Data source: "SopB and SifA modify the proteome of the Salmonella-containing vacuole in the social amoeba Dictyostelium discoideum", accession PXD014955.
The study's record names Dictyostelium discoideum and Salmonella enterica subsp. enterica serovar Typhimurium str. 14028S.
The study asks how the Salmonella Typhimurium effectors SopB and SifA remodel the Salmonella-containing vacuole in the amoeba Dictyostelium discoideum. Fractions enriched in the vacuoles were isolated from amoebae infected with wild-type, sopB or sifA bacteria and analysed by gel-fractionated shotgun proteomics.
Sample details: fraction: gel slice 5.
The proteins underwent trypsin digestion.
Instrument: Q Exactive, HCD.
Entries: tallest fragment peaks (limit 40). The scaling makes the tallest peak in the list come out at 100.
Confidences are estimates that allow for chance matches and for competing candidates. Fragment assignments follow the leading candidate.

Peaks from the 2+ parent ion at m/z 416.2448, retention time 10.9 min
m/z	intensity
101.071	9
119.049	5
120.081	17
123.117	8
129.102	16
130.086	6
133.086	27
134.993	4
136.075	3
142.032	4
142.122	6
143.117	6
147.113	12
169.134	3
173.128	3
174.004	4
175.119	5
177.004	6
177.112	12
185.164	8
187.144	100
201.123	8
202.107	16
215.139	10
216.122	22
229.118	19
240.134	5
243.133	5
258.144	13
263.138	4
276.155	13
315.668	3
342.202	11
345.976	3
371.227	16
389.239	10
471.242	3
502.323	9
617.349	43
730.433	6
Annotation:
- 187.144: a2
- 617.349: y5
- 229.118: LD internal
- 371.227: y3-18
- 129.102: y1-18
- 258.144: y2-18
- 276.155: y2
- 147.113: y1
- 342.202: LDL internal
- 389.239: y3
- 215.139: b2
- 502.323: y4
- 201.123: LD-28 internal
- 130.086: y1-17
- 730.433: y6
- 243.133: IE internal
- 471.242: DLIE internal
Sequence: TLDLIEK
Certainty: more likely than not
Next best: TIDLLEK (less likely)
The sequence fits with Ile and with Leu.
Neutral mass: 830.475 Da